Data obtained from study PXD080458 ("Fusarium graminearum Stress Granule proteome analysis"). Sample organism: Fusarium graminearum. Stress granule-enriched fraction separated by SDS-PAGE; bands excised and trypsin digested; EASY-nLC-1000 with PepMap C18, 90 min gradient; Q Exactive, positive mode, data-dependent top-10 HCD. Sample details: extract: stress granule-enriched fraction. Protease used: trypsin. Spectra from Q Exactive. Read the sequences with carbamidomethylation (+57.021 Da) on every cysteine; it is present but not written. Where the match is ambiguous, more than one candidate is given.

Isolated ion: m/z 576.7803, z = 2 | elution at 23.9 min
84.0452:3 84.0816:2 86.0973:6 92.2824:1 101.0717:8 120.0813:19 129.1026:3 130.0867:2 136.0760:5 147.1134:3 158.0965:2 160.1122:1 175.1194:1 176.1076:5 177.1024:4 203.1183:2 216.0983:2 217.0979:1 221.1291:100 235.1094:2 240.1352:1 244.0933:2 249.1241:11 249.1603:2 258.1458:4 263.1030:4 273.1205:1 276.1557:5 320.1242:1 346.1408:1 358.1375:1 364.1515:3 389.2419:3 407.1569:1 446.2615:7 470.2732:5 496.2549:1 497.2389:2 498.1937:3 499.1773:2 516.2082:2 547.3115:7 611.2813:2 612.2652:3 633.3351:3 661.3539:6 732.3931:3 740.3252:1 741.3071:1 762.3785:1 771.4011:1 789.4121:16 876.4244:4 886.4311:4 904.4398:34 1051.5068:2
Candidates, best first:
1) TFDGANTGIEK: near certain, 99%
Molecular formula: C49H77N13O19; Mass error: +0.2 ppm; Share of listed intensity explained: 79%; Bonds covered: 10 of 10
Ion assignments:
147.1134 y1 +K
276.1557 y2 +E
389.2419 y3 +I
446.2615 y4 +G
547.3115 y5 +T
661.3539 y6 +N
732.3931 y7 +A
789.4121 y8 +G
904.4398 y9 +D
1051.5068 y10 +F
249.1241 b2 +TF
364.1515 b3 +D
129.1026 y1-H2O
130.0867 y1-NH3
258.1458 y2-H2O
771.4011 y8-H2O
886.4311 y9-H2O
346.1408 b3-H2O
221.1291 a2
216.0983 int(NT)
235.1094 int(FD-CO)
244.0933 int(DGA)
263.1030 int(FD)
273.1205 int(NTG)
320.1242 int(FDG)
358.1375 int(DGAN)
84.0452 immonium E-H2O
84.0816 immonium K-NH3
86.0973 immonium L/I
120.0813 immonium F